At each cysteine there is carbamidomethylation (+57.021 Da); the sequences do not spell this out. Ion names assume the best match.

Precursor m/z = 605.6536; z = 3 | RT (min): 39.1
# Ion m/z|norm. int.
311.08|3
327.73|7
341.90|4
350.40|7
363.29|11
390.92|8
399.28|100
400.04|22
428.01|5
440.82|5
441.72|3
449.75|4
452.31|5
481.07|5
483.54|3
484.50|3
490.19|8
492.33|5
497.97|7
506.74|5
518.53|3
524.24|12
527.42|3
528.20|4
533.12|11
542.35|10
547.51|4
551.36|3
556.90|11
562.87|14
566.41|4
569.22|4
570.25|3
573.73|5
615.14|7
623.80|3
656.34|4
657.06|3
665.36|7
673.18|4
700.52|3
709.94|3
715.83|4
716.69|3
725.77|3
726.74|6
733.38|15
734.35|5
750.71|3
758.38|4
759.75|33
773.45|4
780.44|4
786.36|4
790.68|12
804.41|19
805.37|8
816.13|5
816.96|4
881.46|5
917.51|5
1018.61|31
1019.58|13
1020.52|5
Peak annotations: 733.38 = y6, 804.41 = y7 +A, 917.51 = y8 +L, 1018.61 = y9 +T, 773.45 = y14²⁺, 399.28 = b7²⁺, 490.19 = b13³⁺, 556.90 = b15³⁺ +EA, 786.36 = y7-H2O, 780.44 = b7-NH3, 533.12 = b10-H2O²⁺ or b14³⁺, 805.37 = y7+i, 1019.58 = y9+i
Top hit: LRRGQADTLATQREAE
Confidence: 99%
Calculated monoisotopic mass: 1813.9395 Da | Precursor mass error: -0.3 ppm | Explained intensity: 43% | Protein: Eukaryotic translation initiation factor 3 subunit A (tif32, O74760) | Position in protein: 569-584 | Organism: Schizosaccharomyces pombe | Measured neutral mass: 1813.939 Da | Stretches of unproven order: L1-R2, R3-D7, T11-R13, E14-A15

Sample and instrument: The material is from Schizosaccharomyces pombe OY26. Sample conditions: strain: oy26; material: whole cell lysate; extract: in-gel digest with GluC. The enzyme used for digestion was Glu-C. The peptide ions were fragmented by CID; the mass spectrometer was LTQ Orbitrap Elite. MS2 resolution: low (0.5 m/z tolerance).